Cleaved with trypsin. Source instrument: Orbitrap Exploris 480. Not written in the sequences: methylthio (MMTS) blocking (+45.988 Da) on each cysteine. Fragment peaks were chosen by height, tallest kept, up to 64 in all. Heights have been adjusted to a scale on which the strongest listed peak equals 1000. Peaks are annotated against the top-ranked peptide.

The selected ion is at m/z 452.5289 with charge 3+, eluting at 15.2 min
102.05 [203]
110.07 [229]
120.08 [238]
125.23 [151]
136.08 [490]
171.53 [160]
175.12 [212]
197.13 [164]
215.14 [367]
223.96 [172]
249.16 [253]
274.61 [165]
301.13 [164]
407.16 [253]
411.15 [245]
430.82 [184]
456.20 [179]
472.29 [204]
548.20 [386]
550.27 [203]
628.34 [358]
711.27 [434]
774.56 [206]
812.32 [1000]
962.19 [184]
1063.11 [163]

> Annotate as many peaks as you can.
y1 +R at 175.12; y3 +CS at 411.15; y4 +H at 548.20; y4++ at 274.61; y5 +Y at 711.27; y6 +T at 812.32; y7++ +V at 456.20; a2 at 215.14; internal YH at 301.13; imm E at 102.05; imm H at 110.07; imm Y at 136.08

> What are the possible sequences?
- LEDSVTYHCSR 99%

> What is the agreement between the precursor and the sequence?
The theoretical value, m/z 452.5288, yields a relative error of +0.2 ppm.

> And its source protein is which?
Complement factor B (CFB, P00751), residues 183 to 193.